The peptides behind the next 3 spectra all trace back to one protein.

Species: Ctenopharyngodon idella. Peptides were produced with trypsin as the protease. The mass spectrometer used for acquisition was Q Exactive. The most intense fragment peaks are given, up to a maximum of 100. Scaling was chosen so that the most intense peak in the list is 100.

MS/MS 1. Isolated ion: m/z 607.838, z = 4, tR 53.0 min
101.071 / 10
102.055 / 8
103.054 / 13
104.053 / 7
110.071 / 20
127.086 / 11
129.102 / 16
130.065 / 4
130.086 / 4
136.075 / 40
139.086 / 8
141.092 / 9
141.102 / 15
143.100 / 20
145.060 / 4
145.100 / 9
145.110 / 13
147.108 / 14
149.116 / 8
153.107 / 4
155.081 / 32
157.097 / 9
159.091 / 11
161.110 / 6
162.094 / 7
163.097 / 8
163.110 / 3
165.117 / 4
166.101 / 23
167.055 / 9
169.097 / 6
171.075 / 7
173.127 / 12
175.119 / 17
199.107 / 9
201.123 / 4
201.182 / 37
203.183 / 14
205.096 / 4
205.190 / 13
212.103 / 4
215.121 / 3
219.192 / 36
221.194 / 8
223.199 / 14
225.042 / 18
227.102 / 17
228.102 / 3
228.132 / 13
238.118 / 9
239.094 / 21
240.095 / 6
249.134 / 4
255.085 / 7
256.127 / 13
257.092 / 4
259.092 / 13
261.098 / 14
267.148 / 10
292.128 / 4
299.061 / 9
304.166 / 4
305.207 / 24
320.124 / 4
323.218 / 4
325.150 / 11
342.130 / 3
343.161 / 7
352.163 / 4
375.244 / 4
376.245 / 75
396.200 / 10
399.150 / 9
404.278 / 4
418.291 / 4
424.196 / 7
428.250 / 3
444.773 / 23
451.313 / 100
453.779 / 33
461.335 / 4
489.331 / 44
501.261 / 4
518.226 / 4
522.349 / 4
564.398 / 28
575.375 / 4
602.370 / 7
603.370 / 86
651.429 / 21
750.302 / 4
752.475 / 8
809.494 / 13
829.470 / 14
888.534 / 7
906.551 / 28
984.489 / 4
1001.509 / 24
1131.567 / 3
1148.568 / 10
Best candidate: (itraq8)-AINPEN(deam)GFFGVAPGTSLK(itraq8) (95%)
Explained peaks:
ion	m/z
y1	451.313
b3	603.370
b1	376.245
b2	489.331
y6^2	453.779
y6	906.551
y2	564.398
cleaved tag	305.207
b7	1001.509
y6-H2O^2	444.773
y3	651.429
b5	829.470
y5	809.494
int PGT	256.127
int GVA	228.132
b8	1148.568
int PGT-H2O	238.118
int PEN(deam)G	399.150
immonium E	102.055
y4	752.475
y6-H2O	888.534
int PGTS	343.161
a3	575.375
b7-NH3	984.489
int GFF	352.163
a2	461.335
b8-NH3	1131.567

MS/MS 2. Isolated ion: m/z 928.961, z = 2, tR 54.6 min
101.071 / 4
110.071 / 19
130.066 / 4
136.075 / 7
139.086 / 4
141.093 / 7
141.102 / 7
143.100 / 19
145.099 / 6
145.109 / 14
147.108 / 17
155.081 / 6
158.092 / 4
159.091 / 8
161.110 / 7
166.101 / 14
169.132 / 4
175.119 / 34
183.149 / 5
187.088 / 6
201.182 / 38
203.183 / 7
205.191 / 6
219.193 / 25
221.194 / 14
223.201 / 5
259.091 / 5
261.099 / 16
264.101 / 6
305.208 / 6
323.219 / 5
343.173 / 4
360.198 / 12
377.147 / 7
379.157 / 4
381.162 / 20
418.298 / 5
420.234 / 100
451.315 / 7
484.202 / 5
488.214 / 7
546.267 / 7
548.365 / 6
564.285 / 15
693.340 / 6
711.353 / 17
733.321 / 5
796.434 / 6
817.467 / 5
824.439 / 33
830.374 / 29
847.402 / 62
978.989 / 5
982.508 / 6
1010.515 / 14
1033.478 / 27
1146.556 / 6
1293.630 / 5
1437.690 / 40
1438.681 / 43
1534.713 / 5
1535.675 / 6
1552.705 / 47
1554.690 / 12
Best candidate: (itraq8)-N(deam)GSFLWPGFGENAR (99%)
Explained peaks:
ion	m/z
b1	420.234
y8	847.402
y13	1437.690
y1	175.119
b5	824.439
y8-NH3	830.374
y9	1033.478
b4	711.353
b3	564.285
b6	1010.515
y3	360.198
immonium W	159.091
y5	546.267
int PGFGE	488.214
cleaved tag	305.208
int PG	155.081
y10	1146.556
y6	693.340
y11	1293.630
y7-NH3	733.321
y1-NH3	158.092
y3-NH3	343.173

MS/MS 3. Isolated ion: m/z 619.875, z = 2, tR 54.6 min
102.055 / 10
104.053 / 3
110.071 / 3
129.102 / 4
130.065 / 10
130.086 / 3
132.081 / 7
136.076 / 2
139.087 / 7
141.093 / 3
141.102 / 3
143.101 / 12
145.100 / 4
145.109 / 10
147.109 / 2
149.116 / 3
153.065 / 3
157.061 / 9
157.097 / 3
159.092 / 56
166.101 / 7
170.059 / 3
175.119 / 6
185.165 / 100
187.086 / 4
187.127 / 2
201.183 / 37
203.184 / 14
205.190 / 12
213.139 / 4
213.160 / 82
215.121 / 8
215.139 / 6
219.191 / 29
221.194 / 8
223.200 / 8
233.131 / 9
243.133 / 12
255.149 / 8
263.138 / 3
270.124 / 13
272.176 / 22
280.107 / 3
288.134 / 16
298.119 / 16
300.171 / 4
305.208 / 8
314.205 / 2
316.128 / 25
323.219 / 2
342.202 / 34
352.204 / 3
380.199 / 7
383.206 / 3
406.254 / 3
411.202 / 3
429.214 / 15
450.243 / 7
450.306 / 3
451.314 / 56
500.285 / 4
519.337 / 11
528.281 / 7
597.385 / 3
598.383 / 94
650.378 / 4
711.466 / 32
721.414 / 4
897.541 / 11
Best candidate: VLEWIFK(itraq8) (95%)
Explained peaks:
ion	m/z
a2	185.165
y2	598.383
b2	213.160
immonium W	159.092
y1	451.314
b3	342.202
y3	711.466
int EW	316.128
int WI-CO	272.176
int EW-H2O	298.119
int EW-CO	288.134
int LEW	429.214
int LE	243.133
y4	897.541
immonium E	102.055
cleaved tag	305.208
b4	528.281
int LE-CO	215.139
a4	500.285
int WI	300.171
int LEW-H2O	411.202
a3	314.205

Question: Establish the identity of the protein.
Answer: phosphoenolpyruvate carboxykinase (GTP) (A0A499PP01).

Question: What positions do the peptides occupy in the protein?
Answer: AINPENGFFGVAPGTSLK (334-351), NGSFLWPGFGENAR (532-545), VLEWIFK (546-552).

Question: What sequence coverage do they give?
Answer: They cover 6% of the protein, 39 of its 635 residues.